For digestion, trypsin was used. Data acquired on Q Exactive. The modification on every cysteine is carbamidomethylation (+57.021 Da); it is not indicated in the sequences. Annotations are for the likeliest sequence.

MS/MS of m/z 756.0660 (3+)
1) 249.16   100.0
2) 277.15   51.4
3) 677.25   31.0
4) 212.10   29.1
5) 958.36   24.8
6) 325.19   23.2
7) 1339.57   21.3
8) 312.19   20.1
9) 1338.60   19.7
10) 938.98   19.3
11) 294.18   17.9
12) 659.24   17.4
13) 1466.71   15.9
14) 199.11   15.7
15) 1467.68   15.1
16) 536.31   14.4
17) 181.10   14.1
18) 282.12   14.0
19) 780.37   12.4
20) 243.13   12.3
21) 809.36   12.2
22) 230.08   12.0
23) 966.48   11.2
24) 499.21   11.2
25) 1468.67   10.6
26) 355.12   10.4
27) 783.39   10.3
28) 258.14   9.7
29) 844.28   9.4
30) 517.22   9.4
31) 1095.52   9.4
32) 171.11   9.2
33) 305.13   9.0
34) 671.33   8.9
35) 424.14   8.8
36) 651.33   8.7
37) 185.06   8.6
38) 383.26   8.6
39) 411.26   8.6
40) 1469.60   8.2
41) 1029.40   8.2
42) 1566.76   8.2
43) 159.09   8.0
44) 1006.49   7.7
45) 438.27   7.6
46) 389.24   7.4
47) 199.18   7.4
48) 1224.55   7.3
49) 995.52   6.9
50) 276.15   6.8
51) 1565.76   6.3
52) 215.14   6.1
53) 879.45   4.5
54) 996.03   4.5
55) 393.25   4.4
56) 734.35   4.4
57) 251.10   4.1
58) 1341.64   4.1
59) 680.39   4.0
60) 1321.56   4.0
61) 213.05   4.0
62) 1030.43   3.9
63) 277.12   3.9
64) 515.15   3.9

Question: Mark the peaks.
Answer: 171.11: internal PT-CO | 181.10: internal PT-H2O | 199.11: internal PT | 215.14: internal TI | 243.13: internal LE | 249.16: a2 | 258.14: y2-H2O | 276.15: y2 | 277.15: b2 | 294.18: internal IPT-H2O | 312.19: internal IPT | 389.24: y3 | 411.26: internal PTIV | 536.31: y4 | 651.33: y5 | 780.37: y6 | 783.39: y13 2+ | 879.45: y7 | 938.98: y16 2+ | 966.48: y8 | 995.52: y17 2+ | 996.03: b17 2+ | 1095.52: y9 | 1224.55: y10 | 1321.56: y11-NH3 | 1338.60: y11 | 1466.71: y12 | 1565.76: y13 | 1566.76: y13 isotope

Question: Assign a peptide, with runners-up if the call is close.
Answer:
1. YIIPTIVKNEESVEDFLEK (0.99)

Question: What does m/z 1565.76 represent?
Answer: Assignment for m/z 1565.76: y13, i.e. the last 13 residues (VKNEESVEDFLEK), charge 1+.

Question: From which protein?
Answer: LRPPRC (MEDL_48051, A0A8S3TNW7), residues 469 to 487.

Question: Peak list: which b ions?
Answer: b2 and b17.